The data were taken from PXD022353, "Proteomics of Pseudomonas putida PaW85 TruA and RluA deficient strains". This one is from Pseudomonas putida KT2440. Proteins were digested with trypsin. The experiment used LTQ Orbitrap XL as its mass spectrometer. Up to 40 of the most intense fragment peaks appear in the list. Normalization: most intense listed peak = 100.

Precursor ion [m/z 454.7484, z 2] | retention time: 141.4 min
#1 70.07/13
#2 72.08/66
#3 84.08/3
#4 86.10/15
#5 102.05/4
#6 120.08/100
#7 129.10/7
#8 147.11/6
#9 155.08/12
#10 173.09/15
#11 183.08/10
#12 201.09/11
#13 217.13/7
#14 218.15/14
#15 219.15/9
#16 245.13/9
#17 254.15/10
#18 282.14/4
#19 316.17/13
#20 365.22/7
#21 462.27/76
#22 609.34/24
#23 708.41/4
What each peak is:
* 147.11 = y1
* 218.15 = y2
* 365.22 = y3
* 462.27 = y4
* 609.34 = y5
* 708.41 = y6
* 201.09 = b2
* 129.10 = y1-H2O
* 183.08 = b2-H2O
* 282.14 = b3-H2O
* 102.05 = a1
* 173.09 = a2
* 217.13 = int FP-CO
* 245.13 = int FP
* 316.17 = int PFA
* 70.07 = Imm-P
* 72.08 = Imm-V
* 84.08 = Imm-K-NH3
* 120.08 = Imm-F
Candidate sequences:
  EAVFPFAK - very strong
Molecular formula: C45H65N9O11
Theoretical neutral mass: 907.4804 Da
Mass error: +2.1 ppm
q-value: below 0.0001
Neutral mass: 907.482 Da
Residues whose order the peaks leave open: E1-A2